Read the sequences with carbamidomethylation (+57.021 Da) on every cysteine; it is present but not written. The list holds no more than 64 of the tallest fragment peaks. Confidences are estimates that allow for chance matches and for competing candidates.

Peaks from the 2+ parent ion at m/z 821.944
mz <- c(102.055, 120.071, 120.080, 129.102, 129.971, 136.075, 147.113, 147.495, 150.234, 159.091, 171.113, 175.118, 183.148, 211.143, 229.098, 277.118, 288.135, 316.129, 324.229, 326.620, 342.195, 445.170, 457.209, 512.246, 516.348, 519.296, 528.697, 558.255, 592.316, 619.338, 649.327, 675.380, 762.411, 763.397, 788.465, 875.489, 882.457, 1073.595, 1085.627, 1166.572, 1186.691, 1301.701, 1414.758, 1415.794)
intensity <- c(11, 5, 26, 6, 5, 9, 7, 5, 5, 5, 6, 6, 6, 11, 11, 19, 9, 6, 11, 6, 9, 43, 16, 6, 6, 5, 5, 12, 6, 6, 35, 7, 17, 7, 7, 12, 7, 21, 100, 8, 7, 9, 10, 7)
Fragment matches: 102.06 = immonium E, 120.08 = immonium F, 171.11 = int IG, 175.12 = y1, 183.15 = int IP-CO, 211.14 = int IP, 277.12 = int FE, 288.14 = a3, 316.13 = b3, 324.23 = int IPL, 445.17 = b4, 558.26 = b5, 649.33 = y7, 762.41 = y8, 875.49 = y9, 1085.63 = y11
Shortlist:
1. [-17.0265]-QGFEIPLLIGGATTSR, probability 0.99
Mods: cyclisation to pyroglutamate on the N-terminus
Theoretical neutral mass: 1641.8726 Da
Matched intensity: 61%
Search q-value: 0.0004

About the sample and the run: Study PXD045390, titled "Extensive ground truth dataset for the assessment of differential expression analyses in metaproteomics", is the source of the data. Digestion of the proteins employed trypsin. Note that the data were acquired on Orbitrap Exploris 480 with HCD fragmentation.